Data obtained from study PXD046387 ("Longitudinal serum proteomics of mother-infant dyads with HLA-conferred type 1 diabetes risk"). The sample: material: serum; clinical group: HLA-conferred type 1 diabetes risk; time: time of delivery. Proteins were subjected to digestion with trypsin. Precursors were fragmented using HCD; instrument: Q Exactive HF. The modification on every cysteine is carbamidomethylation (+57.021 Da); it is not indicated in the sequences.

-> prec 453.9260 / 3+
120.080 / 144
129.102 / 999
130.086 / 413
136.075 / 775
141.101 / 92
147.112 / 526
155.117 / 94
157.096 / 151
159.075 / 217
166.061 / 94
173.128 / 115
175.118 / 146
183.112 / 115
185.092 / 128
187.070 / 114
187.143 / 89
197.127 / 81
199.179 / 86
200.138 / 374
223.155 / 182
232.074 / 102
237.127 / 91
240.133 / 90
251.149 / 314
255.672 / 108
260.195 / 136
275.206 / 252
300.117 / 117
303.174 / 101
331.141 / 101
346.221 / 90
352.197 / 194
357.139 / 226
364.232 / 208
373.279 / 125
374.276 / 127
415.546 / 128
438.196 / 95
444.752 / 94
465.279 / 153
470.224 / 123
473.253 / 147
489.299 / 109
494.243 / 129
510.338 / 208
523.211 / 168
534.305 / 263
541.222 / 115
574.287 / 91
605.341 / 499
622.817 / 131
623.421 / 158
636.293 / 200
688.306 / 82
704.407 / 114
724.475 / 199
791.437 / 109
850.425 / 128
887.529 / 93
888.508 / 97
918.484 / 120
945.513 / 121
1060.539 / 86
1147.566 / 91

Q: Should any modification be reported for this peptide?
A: The answer is no.

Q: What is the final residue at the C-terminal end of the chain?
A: Lysine (K)

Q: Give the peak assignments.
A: 147.112 y1 +K | 260.195 y2 +I | 373.279 y3 +I | 187.143 y3++ | 510.338 y4 +H | 255.672 y4++ | 623.421 y5 +L | 724.475 y6 +T | 887.529 y7 +Y | 636.293 b6 | 850.425 b8 +TL | 494.243 b9++ +H | 129.102 y1-H2O | 130.086 y1-NH3 | 352.197 TLH internal | 364.232 LHI internal | 465.279 TLHI internal | 136.075 imm. Y

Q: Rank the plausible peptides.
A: KDAGTYTLHIIK [99%]